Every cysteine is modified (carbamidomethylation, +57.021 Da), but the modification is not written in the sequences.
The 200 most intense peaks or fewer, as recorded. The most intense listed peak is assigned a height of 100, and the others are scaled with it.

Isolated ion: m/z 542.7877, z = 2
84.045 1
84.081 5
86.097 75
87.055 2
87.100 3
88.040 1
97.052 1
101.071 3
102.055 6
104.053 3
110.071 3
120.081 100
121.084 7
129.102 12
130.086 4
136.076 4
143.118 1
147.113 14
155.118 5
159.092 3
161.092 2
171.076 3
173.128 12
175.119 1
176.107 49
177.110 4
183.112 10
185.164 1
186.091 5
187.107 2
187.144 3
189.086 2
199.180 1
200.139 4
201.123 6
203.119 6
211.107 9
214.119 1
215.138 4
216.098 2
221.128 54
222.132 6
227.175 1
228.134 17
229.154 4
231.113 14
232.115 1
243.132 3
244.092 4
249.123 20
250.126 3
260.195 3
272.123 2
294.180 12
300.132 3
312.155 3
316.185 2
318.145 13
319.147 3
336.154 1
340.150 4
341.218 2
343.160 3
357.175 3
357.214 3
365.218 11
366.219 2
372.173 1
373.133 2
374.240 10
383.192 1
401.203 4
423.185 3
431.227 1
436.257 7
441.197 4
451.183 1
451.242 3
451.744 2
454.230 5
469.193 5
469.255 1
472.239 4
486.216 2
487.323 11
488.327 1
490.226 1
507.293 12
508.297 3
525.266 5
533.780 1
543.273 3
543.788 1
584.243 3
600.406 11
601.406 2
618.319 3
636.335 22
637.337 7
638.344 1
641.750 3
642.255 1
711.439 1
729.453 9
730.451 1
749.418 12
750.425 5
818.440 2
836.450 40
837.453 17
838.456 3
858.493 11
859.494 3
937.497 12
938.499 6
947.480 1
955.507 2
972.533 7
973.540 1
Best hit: FTSIEAAAFK - high
PTMs: none
Theoretical neutral mass: 1083.5601 Da
Error: +0.7 ppm
Intensity explained: 67%
Backbone bonds with an ion: 9 of 9
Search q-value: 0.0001
Source protein: Rhodanese-like protein (GL50803_006752, A0A644F3A6)
Organism: Giardia intestinalis
Observed mass: 1083.561 Da
Residues whose order the peaks leave open: none
Ions assigned:
147.113 y1
294.180 y2
365.218 y3
436.257 y4
507.293 y5
636.335 y6
749.418 y7
836.450 y8
937.497 y9
469.255 y9 2+
249.123 b2
336.154 b3
129.102 y1-H2O
130.086 y1-NH3
618.319 y6-H2O
818.440 y8-H2O
231.113 b2-H2O
318.145 b3-H2O
431.227 b4-H2O
221.128 a2
533.780 precursor-H2O 2+
161.092 internal-TS-CO
171.076 internal-TS-H2O
173.128 internal-SI-CO
183.112 internal-SI-H2O
189.086 internal-TS
201.123 internal-SI
214.119 internal-AAA
215.138 internal-IE-CO
243.132 internal-IE
272.123 internal-EAA
343.160 internal-EAAA
401.203 internal-SIEA
84.045 immonium E-H2O
84.081 immonium K-NH3
86.097 immonium L/I
102.055 immonium E
120.081 immonium F
87.100 immonium L/I isotope
121.084 immonium F isotope
222.132 a2 isotope
232.115 b2-H2O isotope
250.126 b2 isotope
319.147 b3-H2O isotope
366.219 y3 isotope
508.297 y5 isotope
637.337 y6 isotope
638.344 y6 2nd isotope
750.425 y7 isotope
837.453 y8 isotope
838.456 y8 2nd isotope
938.499 y9 isotope
Probably co-isolated: LNEEIINLK [z=2] - b2 228.134, y2 260.195, b3 357.175, y3 374.240, b4 486.216, y4 487.323, y5 600.406, y6 729.453, y7 858.493, y8 972.533

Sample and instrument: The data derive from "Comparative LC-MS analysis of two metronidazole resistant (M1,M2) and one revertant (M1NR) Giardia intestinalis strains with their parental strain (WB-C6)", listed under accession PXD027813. The biological source of the sample is Giardia lamblia ATCC 50803. Recorded for this sample: material: trophozoite cells; medium: TYI-S-33; strain: WB-C6; genotype: parental, metronidazole sensitive. Proteins were proteolysed with trypsin. MS/MS on Q Exactive Plus, fragmentation by HCD.